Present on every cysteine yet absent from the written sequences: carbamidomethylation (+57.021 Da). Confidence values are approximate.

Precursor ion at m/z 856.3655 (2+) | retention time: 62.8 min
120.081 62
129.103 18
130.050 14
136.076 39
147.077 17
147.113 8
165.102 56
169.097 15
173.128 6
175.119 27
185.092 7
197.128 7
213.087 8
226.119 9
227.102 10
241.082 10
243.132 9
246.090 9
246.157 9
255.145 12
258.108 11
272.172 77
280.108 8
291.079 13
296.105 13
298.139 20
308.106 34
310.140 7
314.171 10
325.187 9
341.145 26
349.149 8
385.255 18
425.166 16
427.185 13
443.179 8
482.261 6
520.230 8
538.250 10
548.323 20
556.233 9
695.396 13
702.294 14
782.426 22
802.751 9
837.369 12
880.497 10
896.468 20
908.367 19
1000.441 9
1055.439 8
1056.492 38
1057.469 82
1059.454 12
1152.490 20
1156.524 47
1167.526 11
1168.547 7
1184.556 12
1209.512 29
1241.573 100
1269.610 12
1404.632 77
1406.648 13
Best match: FCYGQCNSFYIPR (90%)
Molecular formula: C77H106N20O21S2 | Calculated mass: 1710.7283 Da | Mass error: -6.9 ppm | Share of listed intensity explained: 48% | Bonds covered: 11 of 12 | Precursor neutral mass: 1710.716 Da
Fragment ions:
120.08	imm(F)
136.08	imm(Y)
175.12	y1
255.15	y2-NH3
272.17	y2
280.11	a2
308.11	b2
349.15	int YGQ
385.26	y3
443.18	a3
520.23	y8-NH3++
548.32	y4
695.40	y5
782.43	y6
896.47	y7
1056.49	y8
1167.53	y9-NH3
1184.56	y9
1241.57	y10
1404.63	y11

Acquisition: The sample material stems from Ovis aries. The sample: material: primary lymphatic muscle cells (cultured); medium: DMEM high glucose with 10% fetal bovine serum; pooling: cells pooled from three sheep by leg of origin. Proteins were cut into peptides with trypsin. These spectra were measured on Q Exactive.